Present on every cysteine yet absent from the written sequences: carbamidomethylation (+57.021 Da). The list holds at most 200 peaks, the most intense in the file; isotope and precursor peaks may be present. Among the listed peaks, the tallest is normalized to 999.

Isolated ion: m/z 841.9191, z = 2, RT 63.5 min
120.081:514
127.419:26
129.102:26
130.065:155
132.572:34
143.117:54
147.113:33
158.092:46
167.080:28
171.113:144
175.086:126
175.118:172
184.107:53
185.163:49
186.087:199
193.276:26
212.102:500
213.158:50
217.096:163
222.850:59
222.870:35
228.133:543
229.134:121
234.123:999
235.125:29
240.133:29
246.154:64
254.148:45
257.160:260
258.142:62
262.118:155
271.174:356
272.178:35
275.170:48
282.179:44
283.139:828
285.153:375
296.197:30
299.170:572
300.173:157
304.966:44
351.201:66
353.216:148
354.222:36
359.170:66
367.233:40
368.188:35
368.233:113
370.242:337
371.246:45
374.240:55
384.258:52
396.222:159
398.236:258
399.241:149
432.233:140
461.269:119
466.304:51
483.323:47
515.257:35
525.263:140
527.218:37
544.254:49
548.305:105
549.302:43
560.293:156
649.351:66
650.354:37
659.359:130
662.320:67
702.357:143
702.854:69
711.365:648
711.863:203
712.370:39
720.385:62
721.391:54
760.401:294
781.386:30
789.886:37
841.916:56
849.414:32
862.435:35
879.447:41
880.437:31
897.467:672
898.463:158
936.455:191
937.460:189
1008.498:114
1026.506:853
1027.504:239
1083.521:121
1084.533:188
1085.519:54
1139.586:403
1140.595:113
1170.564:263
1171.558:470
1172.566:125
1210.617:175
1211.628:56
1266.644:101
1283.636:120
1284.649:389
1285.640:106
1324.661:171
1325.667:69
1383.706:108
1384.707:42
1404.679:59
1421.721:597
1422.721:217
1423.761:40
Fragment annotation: 175.118 -> y1; 246.154 -> y2; 432.233 -> y3; 560.293 -> y4; 659.359 -> y5; 760.401 -> y6; 897.467 -> y7; 1026.506 -> y8; 1139.586 -> y9; 1210.617 -> y10; 1324.661 -> y11; 1421.721 -> y12; 711.365 -> y12^2; 262.118 -> b2; 359.170 -> b3; 544.254 -> b5; 158.092 -> y1-17; 879.447 -> y7-18; 880.437 -> y7-17; 1008.498 -> y8-18; 1404.679 -> y12-17; 702.357 -> y12-18^2; 527.218 -> b5-17; 234.123 -> a2; 841.916 -> parent^2; 184.107 -> internal PN-28; 186.087 -> internal NA; 212.102 -> internal PN; 283.139 -> internal PNA; 396.222 -> internal PNAI; 515.257 -> internal TVQW; 525.263 -> internal PNAIE; 662.320 -> internal PNAIEH; 120.081 -> F immonium; 235.125 -> a2 13C; 702.854 -> y12-18^2 13C; 711.863 -> y12^2 13C; 712.370 -> y12^2 13C2; 898.463 -> y7 13C; 1027.504 -> y8 13C; 1140.595 -> y9 13C; 1211.628 -> y10 13C; 1325.667 -> y11 13C; 1422.721 -> y12 13C
Plausible peptides:
#1 NFPNAIEHTVQWAR 99%
Mods: none
Backbone bonds with an ion: 12 of 13
Source protein: Ubiquitin-like modifier-activating enzyme 1 Y (Uba1y, P31254)
Location: 635-648
Species: Mus musculus
Precursor neutral mass: 1681.824 Da
Order not fixed by the main ion series: N1-F2
Likely interfering peptide: LGGAVLSFSEATSSVQK, 2+, precursor 840.94. Ions: 147.113 -> y1; 171.113 -> b2; 228.133 -> b3; 275.170 -> y2; 299.170 -> b4; 374.240 -> y3; 398.236 -> b5; 461.269 -> y4; 548.305 -> y5; 649.351 -> y6; 720.385 -> y7; 936.455 -> y9; 1083.521 -> y10; 1170.564 -> y11; 1283.636 -> y12

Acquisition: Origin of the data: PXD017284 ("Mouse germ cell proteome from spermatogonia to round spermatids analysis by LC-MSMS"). The specimen is from Mus musculus. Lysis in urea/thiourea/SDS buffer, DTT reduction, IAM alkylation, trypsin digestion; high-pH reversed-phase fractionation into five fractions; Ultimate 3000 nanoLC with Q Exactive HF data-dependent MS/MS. Experimental condition: material: male germ cells; fraction: fraction 4. Proteins were digested with trypsin. Run on Q Exactive HF, fragmented with HCD.